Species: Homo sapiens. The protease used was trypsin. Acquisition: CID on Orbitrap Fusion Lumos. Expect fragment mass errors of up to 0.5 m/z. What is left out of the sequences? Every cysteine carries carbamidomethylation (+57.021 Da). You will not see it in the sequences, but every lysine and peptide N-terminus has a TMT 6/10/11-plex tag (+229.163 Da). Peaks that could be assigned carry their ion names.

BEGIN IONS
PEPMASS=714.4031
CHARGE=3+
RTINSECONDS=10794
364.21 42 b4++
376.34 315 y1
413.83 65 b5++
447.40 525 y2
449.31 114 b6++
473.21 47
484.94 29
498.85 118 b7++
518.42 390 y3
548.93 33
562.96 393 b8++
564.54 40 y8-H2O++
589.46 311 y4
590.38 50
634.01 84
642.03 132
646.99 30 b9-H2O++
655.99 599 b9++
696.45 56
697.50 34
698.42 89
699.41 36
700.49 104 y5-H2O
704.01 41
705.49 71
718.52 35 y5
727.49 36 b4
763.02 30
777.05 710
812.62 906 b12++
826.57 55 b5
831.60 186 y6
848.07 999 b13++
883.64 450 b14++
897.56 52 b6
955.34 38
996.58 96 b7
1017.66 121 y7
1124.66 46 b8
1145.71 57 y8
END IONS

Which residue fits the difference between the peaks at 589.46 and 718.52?
Peak-to-peak difference 129.06; matches glutamate (E), residue mass 129.04.

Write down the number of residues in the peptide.
15 residues.

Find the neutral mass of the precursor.
Evaluating 3 × (m/z − 1.00728) gives 2140.187 Da.

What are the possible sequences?
TVCHVAVQWLEAAAK
Certainty: very high

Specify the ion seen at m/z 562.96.
m/z 562.96 is b8++: the first 8 residues (TVCHVAVQ), charge 2+.